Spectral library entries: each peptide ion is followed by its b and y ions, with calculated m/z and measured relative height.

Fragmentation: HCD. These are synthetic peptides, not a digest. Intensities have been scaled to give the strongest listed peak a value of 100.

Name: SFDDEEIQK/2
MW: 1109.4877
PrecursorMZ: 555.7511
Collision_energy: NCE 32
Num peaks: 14
147.113 11 y1
235.108 31 b2
259.153 1 y4²⁺
275.171 22 y2
350.135 6 b3
388.255 14 y3
465.162 2 b4
512.235 3 y8²⁺
517.298 10 y4
646.341 14 y5
723.247 2 b6
761.368 23 y6
876.395 100 y7
1023.463 3 y8

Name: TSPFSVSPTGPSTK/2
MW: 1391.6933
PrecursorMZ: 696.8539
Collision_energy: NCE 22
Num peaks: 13
189.087 2 b2
433.208 2 b4
520.240 1 b5
602.814 100 y12²⁺
619.309 4 b6
646.330 3 y13²⁺
687.367 7 y7
706.341 1 b7
774.399 14 y8
873.468 4 y9
960.500 6 y10
1107.568 2 y11
1204.621 3 y12

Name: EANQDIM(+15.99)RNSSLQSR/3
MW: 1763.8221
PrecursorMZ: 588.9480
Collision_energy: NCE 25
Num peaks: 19
201.087 10 b2
262.151 6 y2
295.666 2 y5²⁺
315.130 3 b3
339.182 3 y6²⁺
390.210 19 y3
474.254 36 y8²⁺
503.294 27 y4
544.743 1 b9²⁺
547.772 56 y9²⁺
558.215 3 b5
590.326 37 y5
604.314 49 y10²⁺
661.828 100 y11²⁺
677.358 18 y6
725.857 46 y12²⁺
782.878 65 y13²⁺
791.401 7 y7
818.397 5 y14²⁺

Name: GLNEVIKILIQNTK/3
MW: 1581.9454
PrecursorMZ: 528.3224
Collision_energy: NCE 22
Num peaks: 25
171.113 16 b2
285.156 4 b3
302.177 3 y5²⁺
358.719 4 y6²⁺
362.203 2 y3
377.727 3 b7²⁺
414.198 4 b4
415.261 1 y7²⁺
434.269 4 b8²⁺
479.308 6 y8²⁺
490.262 10 y4
490.811 8 b9²⁺
513.267 4 b5
535.850 16 y9²⁺
547.353 1 b10²⁺
585.384 19 y10²⁺
603.346 32 y5
626.351 4 b6
649.906 18 y11²⁺
706.927 100 y12²⁺
716.430 9 y6
754.446 3 b7
829.514 3 y7
867.530 10 b8
980.614 2 b9

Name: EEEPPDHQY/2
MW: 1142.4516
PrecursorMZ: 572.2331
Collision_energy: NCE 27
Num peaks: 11
182.081 2 y1
259.092 18 b2
310.140 3 y2
330.143 4 y5²⁺
378.669 82 y6²⁺
388.135 7 b3
447.199 9 y3
562.226 4 y4
659.278 34 y5
756.331 100 y6
885.374 7 y7

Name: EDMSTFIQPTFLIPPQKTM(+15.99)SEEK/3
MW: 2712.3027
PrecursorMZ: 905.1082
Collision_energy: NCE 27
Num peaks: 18
147.113 4 y1
245.077 34 b2
376.117 10 b3
564.197 8 b5
595.790 42 y10²⁺
711.265 8 b6
824.349 6 b7
868.408 10 y7
881.458 100 y15²⁺
945.487 64 y16²⁺
952.408 6 b8
1002.030 72 y17²⁺
1075.564 48 y18²⁺
1126.088 26 y19²⁺
1169.604 34 y20²⁺
1190.572 82 y10
1303.656 8 y11
1761.909 6 y15

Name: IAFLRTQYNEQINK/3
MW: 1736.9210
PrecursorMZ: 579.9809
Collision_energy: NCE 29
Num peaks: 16
147.113 4 y1
185.128 20 b2
261.156 14 y2
332.197 2 b3
374.240 4 y3
502.298 2 y4
631.341 3 y5
647.331 6 y10²⁺
703.873 15 y11²⁺
745.384 3 y6
777.407 100 y12²⁺
812.926 75 y13²⁺
830.488 2 b7
908.447 2 y7
1293.655 3 y10
1364.696 2 b11

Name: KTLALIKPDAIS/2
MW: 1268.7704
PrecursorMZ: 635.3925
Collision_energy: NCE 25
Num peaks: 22
106.050 4 y1
219.134 9 y2
230.150 20 b2
290.171 2 y3
343.234 11 b3
414.271 22 b4
490.811 12 b9²⁺
502.251 26 y5
526.329 33 b10²⁺
527.355 34 b5
582.871 100 b11²⁺
630.346 37 y6
640.439 76 b6
743.430 28 y7
768.534 18 b7
856.514 22 y8
927.551 23 y9
980.614 5 b9
1040.635 23 y10
1051.651 11 b10
1141.683 25 y11
1164.735 2 b11

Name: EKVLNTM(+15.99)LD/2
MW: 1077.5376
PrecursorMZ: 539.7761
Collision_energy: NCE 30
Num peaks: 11
134.045 43 y1
247.129 100 y2
258.145 13 b2
357.213 45 b3
394.164 21 y3
416.715 22 b7²⁺
470.297 30 b4
495.212 31 y4
609.255 19 y5
685.388 26 b6
832.423 75 b7

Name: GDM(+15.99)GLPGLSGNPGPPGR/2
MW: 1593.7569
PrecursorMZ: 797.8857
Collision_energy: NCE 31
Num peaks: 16
320.091 4 b3
329.193 1 y3
377.113 11 b4
426.246 4 y4
483.267 1 y5
490.197 13 b5
553.291 20 y12²⁺
580.320 17 y6
694.363 2 y7
751.385 6 y8
757.355 2 b8
838.417 13 y9
951.501 2 y10
1008.522 5 y11
1105.575 100 y12
1275.680 2 y14

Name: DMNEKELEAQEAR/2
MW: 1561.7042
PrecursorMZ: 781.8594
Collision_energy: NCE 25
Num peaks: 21
175.119 14 y1
246.156 29 y2
247.075 14 b2
361.118 21 b3
375.199 7 y3
490.160 29 b4
503.257 14 y4
537.283 29 y9²⁺
574.294 50 y5
601.804 14 y10²⁺
658.826 57 y11²⁺
703.337 43 y6
724.346 86 y12²⁺
747.298 29 b6
816.421 64 y7
860.382 14 b7
945.464 100 y8
989.424 14 b8
1073.559 50 y9
1202.601 21 y10
1317.563 14 b11

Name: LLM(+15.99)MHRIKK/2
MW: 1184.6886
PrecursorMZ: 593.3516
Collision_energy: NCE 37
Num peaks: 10
147.113 64 y1
227.175 62 b2
275.208 30 y2
406.750 32 y6²⁺
480.268 36 y7²⁺
536.810 23 y8²⁺
544.393 32 y4
681.452 67 y5
812.492 100 y6
959.528 30 y7

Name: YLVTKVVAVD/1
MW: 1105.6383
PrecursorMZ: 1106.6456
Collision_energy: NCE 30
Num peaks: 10
277.155 41 b2
376.223 23 b3
477.271 26 b4
605.366 26 b5
630.382 7 y6
704.434 100 b6
731.430 7 y7
803.503 53 b7
874.540 51 b8
973.608 32 b9